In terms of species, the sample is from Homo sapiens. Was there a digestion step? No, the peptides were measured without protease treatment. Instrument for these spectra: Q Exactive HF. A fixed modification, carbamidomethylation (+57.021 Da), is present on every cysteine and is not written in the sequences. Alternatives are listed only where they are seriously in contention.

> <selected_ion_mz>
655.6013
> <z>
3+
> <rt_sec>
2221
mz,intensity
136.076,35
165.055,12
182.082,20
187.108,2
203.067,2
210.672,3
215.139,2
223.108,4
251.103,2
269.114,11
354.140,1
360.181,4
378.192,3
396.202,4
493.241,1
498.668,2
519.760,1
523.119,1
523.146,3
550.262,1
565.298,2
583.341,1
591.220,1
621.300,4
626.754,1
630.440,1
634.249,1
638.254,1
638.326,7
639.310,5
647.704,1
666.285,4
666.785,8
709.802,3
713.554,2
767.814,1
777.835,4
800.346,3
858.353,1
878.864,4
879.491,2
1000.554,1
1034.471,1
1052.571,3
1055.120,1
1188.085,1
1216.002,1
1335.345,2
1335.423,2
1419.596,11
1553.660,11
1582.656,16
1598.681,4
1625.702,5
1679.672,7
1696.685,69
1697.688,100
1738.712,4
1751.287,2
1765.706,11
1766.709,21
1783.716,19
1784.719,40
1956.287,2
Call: YSDRSSGGSYRDSYDSY
Confidence in the match: 0.90
Modified residues: none | Calculated monoisotopic mass: 1963.7820 Da | Precursor mass error: +0.0 ppm | Matched intensity: 72% | Bond coverage: 6 of 16 | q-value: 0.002 | Measured neutral mass: 1963.782 Da | Order taken from the database: Y1-S2, R4-D12, Y14-D15
Peak assignments: b15+ isotope at 1697.688, b15+ at 1696.685, b16+ isotope at 1784.719, Y immonium at 136.076, b16-H2O+ isotope at 1766.709, y1+ at 182.082, b16+ at 1783.716, y14-NH3+ at 1582.656, y2+ at 269.114, b16-H2O+ at 1765.706, b15-NH3+ at 1679.672, a2+ at 223.108, b12++ at 666.285, y14++ at 800.346, b13++ at 709.802, b2+ at 251.103, internal SD at 203.067